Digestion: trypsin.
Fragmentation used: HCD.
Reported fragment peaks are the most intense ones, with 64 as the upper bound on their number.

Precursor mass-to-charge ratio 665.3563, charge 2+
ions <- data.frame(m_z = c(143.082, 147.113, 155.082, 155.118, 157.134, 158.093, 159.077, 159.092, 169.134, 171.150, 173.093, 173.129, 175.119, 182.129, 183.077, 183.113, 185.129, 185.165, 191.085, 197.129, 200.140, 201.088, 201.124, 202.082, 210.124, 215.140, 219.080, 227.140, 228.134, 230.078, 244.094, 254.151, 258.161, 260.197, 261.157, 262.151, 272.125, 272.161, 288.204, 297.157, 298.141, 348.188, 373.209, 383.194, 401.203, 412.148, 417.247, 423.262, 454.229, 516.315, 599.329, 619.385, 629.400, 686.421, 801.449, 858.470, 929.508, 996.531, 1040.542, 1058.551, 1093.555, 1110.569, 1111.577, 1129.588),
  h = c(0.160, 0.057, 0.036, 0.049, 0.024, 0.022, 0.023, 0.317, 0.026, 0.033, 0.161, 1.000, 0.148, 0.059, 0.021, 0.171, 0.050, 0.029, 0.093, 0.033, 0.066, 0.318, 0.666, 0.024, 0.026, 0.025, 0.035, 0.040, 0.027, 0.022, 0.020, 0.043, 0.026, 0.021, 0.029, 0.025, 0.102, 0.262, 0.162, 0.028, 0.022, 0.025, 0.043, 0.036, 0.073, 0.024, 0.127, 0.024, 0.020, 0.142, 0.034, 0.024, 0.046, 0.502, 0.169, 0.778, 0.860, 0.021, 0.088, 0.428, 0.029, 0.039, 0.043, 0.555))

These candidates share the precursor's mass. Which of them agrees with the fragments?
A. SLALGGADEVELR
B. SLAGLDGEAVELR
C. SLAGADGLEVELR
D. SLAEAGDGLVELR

D, SLAEAGDGLVELR.

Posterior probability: 0.99
Peak labels:
mz,ion
157.134,int LA-CO
158.093,y1-NH3
173.093,int AE-CO
173.129,a2
175.119,y1
183.077,int AE-H2O
183.113,b2-H2O
185.129,int LA
201.088,int AE
201.124,b2
230.078,int GDG
244.094,int AGD
254.151,b3-H2O
272.125,int AEA
272.161,b3
288.204,y2
373.209,a4
383.194,b4-H2O
401.203,b4
417.247,y3
454.229,b5-H2O
516.315,y4
629.400,y5
686.421,y6
801.449,y7
858.470,y8
929.508,y9
1040.542,y10-H2O
1058.551,y10
1111.577,y11-H2O
1129.588,y11